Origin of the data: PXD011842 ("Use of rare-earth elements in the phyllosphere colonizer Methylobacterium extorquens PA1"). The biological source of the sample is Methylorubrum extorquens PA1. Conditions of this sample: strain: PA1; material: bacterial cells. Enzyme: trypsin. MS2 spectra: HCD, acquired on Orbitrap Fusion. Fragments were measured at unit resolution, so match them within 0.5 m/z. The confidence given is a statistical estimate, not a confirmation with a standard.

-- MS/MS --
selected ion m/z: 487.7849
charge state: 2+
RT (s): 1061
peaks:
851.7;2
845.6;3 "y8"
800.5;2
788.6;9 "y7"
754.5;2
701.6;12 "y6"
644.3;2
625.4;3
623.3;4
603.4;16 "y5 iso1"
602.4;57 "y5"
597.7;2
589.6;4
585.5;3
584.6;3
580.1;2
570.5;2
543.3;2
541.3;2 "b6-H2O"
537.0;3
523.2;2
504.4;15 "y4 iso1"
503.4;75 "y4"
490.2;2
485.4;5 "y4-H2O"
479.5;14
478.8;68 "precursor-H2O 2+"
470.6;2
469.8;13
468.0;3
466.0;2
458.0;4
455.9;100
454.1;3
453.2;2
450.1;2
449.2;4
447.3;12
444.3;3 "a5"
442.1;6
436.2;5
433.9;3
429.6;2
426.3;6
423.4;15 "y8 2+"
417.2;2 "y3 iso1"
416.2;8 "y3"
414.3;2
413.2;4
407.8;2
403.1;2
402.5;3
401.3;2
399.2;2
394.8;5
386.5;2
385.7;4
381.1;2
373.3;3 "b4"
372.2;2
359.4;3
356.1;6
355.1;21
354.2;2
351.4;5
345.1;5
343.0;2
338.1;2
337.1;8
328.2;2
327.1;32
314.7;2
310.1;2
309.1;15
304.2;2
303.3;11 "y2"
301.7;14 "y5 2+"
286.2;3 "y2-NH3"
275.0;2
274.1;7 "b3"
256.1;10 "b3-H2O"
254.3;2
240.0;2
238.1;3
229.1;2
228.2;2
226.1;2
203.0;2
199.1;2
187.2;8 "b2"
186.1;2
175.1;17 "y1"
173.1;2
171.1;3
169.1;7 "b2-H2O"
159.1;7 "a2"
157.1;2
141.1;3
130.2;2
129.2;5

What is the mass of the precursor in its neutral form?
973.555 Da, which is the difference m/z − 1.00728 multiplied by 2.

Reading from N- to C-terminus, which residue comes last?
Arginine, written R.

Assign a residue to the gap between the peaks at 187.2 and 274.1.
The two peaks differ by 86.9; this matches serine (S), residue mass 87.0.

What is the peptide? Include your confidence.
* EGSVVSLKR - confident

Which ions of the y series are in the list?
y1, y2, y3, y4, y5, y6, y7 and y8.

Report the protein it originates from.
Transketolase C-terminal domain-containing protein (BK022_25485, A0A1S1P0A3), residues 194 to 202 (other genes whose proteins hold it: 1).

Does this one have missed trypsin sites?
1 altogether: after K8.

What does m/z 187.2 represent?
The signal at m/z 187.2 is annotated b2: the first 2 residues (EG), charge 1+.